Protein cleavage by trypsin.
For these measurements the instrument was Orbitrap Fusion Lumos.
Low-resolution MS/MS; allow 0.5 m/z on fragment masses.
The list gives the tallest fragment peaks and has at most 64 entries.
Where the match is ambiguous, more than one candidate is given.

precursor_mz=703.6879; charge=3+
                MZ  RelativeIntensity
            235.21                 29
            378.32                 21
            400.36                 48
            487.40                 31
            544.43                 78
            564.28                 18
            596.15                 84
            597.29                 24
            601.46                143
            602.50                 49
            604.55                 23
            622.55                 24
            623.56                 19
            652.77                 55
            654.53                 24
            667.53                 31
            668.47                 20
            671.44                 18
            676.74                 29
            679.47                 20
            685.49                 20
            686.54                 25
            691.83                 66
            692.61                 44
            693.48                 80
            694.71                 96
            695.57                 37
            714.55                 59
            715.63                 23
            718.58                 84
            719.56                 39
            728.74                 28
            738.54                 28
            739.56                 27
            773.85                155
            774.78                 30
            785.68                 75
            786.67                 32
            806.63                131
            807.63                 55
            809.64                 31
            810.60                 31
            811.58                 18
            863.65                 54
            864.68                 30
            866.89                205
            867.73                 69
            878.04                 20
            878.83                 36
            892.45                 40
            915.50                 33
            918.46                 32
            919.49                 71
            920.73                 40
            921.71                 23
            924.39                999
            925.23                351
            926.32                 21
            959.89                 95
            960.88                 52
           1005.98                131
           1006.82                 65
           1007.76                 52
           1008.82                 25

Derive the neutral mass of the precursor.
Neutral mass = 3 × (m/z − 1.00728) = 2108.042 Da.

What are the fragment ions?
y14^2 = 924.39; y13^2 = 866.89; y12^2 = 773.85; y15^2 = 1005.98; b6 = 806.63; y9^2 = 596.15; y5 = 718.58; b5 = 693.48; b7 = 919.49; b6+i = 807.63; y5+i = 719.56; a2 = 235.21; b3 = 378.32

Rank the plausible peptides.
VYDWELINETKPIWM[Oxidation]R (confidence 99%)

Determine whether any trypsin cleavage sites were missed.
Missed sites: 0.

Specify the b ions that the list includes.
b3, b5, b6 and b7.

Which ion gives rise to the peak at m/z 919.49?
The ion b7 gives the peak at m/z 919.49; it corresponds to the first 7 residues (VYDWELI), charge 1+.